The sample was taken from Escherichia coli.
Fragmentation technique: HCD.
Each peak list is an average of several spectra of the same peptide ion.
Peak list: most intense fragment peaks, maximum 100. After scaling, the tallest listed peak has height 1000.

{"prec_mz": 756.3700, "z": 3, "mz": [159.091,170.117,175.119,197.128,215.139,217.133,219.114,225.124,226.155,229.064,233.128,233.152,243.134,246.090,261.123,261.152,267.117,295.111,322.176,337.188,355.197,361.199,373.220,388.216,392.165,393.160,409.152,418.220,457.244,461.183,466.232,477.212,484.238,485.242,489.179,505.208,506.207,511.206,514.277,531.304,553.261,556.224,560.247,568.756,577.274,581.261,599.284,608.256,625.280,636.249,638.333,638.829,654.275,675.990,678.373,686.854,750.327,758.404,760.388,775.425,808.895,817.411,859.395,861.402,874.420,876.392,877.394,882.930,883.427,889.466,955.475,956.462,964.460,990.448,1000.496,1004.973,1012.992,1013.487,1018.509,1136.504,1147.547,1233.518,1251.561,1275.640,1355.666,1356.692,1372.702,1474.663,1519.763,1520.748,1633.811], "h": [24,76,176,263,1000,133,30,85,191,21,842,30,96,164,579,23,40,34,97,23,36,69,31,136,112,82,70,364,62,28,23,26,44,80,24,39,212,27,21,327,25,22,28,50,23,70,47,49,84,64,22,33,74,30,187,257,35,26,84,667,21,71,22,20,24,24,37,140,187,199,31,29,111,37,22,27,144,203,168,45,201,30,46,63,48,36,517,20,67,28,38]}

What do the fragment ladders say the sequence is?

With m/z 756.3700 and charge 3+, the precursor has a neutral mass of 2266.088 Da.

y ions, from the C-terminus, starting at water plus a proton (19.018):
y1 175.119: +156.101 = R
y2 361.199: +186.080 = W
y3 418.220: +57.021 = G
y4 531.304: +113.084 = L/I
y5 678.373: +147.069 = F
y6 775.425: +97.052 = P
y7 889.466: +114.041 = N
y8 1018.509: +129.043 = E
y9 1147.547: +129.038 = E
y10 1275.640: +128.093 = K
y11 1372.702: +97.062 = P
y12 1519.763: +147.061 = F
y13 1633.811: +114.048 = N
The last y ion falls 633.28 short of MH+, which corresponds to a gap of unknown composition

Together the steps give <633.28>NFPKEENPFLGWR, with each open stretch written as its mass. Any L could be I.

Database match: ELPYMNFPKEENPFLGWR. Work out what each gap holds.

The gap of 633.28 is ELPYM, calculated 633.283.
Peptide mass: 2266.088 Da (calculated).

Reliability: near certain
Peak labels: 175.12 -> y1+ +R, 361.20 -> y2+ +W, 418.22 -> y3+ +G, 531.30 -> y4+ +L, 678.37 -> y5+ +F, 775.43 -> y6+ +P, 388.22 -> y6++, 889.47 -> y7+ +N, 1018.51 -> y8+ +E, 1147.55 -> y9+ +E, 1275.64 -> y10+ +K, 638.33 -> y10++, 1372.70 -> y11+ +P, 686.85 -> y11++, 1519.76 -> y12+ +F, 760.39 -> y12++, 1633.81 -> y13+ +N, 817.41 -> y13++, 882.93 -> y14++ +M, 964.46 -> y15++ +Y, 1012.99 -> y16++ +P, 243.13 -> b2+ +EL, 514.28 -> y4-NH3+, 758.40 -> y6-NH3+, 1000.50 -> y8-H2O+, 1355.67 -> y11-NH3+, 808.90 -> y13-NH3++, 874.42 -> y14-NH3++, 225.12 -> b2-H2O+, 322.18 -> b3-H2O+, 485.24 -> b4-H2O+, 877.39 -> b7-H2O+, 1474.66 -> b12-H2O+, 215.14 -> a2+, 226.16 -> int PK, 233.13 -> int PY-CO, 246.09 -> int MN, 261.12 -> int PY, 267.12 -> int YM-CO, 295.11 -> int YM, 337.19 -> int PKE-H2O, 355.20 -> int PKE, 373.22 -> int FPK, 392.17 -> int PYM, 393.16 -> int MNF, 409.15 -> int YMN, 484.24 -> int PKEE, 506.21 -> int PYMN, 556.22 -> int YMNF, 750.33 -> int PYMNFP, 159.09 -> W immonium, 638.83 -> y10++ iso1, 883.43 -> y14++ iso1, 1013.49 -> y16++ iso1, 1356.69 -> y11-NH3+ iso1, 1520.75 -> y12+ iso1